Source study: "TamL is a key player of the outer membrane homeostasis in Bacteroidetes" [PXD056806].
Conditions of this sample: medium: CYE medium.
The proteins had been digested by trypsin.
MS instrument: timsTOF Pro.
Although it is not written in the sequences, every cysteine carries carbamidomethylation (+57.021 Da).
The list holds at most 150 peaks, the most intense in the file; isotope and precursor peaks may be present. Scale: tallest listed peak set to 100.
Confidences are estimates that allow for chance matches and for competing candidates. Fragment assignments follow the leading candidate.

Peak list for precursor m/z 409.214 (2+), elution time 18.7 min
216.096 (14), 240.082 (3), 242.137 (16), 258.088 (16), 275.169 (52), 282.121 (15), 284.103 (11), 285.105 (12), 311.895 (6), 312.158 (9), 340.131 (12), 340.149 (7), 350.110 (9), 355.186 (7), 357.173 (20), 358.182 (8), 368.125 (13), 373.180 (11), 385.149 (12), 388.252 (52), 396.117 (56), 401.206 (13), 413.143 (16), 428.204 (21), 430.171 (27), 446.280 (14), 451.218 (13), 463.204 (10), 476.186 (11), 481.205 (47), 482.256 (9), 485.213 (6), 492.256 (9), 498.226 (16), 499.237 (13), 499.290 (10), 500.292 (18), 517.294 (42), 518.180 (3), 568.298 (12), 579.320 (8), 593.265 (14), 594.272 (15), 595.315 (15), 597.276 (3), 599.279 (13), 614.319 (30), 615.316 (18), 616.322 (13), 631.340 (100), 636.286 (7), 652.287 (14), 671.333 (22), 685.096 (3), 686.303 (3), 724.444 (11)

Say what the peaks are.
275.169 -> y3, 388.252 -> y4, 517.294 -> y5, 631.340 -> y6, 430.171 -> b3, 284.103 -> b2-NH3, 413.143 -> b3-NH3, 357.173 -> internal-NEI

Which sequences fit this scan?
WNEIAGK, 0.99

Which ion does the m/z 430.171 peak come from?
m/z 430.171 is labelled b3, which refers to the first 3 residues (WNE), charge 1+.

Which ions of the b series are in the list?
b3.

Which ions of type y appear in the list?
y3, y4, y5 and y6.